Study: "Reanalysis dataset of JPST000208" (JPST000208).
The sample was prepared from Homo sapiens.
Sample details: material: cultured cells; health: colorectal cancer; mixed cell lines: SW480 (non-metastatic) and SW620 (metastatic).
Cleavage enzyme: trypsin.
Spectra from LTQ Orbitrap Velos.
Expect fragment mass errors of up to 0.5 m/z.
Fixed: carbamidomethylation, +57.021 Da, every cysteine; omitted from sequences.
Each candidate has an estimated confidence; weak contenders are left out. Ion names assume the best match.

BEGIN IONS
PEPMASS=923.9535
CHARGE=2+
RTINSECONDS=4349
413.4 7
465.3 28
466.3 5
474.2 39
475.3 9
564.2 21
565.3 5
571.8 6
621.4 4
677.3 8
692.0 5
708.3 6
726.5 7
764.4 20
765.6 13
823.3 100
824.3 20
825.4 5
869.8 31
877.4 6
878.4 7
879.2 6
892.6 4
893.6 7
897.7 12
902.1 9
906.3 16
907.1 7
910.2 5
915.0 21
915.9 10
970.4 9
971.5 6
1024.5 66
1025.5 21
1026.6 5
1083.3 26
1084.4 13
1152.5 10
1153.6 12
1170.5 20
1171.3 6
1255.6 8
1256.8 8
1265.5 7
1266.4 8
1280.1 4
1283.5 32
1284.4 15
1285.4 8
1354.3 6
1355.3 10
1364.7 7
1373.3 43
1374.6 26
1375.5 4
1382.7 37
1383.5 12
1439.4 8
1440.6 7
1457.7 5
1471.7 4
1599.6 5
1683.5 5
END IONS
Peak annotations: y4 at 465.3, y5 +V at 564.2, y6 +I at 677.3, y7 +S at 764.4, y8 +L at 877.4, y9 +F at 1024.5, y12 +FSD at 1373.3, b4 at 474.2, b5 +F at 621.4, b6 +S at 708.3, b7 +D at 823.3, b8 +F at 970.4, b9 +L at 1083.3, b10 +S at 1170.5, b11 +I at 1283.5, b12 +V at 1382.7, b14 +GC at 1599.6, y13-NH3 at 1471.7, b10-H2O at 1152.5, b10-NH3 at 1153.6, b11-H2O at 1265.5, b11-NH3 at 1266.4, b12-H2O at 1364.7, a11 at 1255.6, p-H2O++ at 915.0, y4 13C at 466.3, b4 13C at 475.3, y5 13C at 565.3, b7 13C at 824.3, b8 13C at 971.5, y9 13C at 1025.5, b9 13C at 1084.4, b10 13C at 1171.3, b11 13C at 1284.4, b12 13C at 1383.5
Ranking:
#1 RTTDFSDFLSIVGCTK - good, 90%
Modified residues: only the fixed ones
Monoisotopic mass: 1845.8931 Da
Intensity explained: 72%
Cleavages seen: 10 of 15
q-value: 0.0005
Protein match: Cysteine and histidine-rich domain-containing protein 1 (CHORDC1, Q9UHD1)
Residues: 46-61
Precursor neutral mass: 1845.892 Da
Stretches of unproven order: R1-D4, G13-C14, T15-K16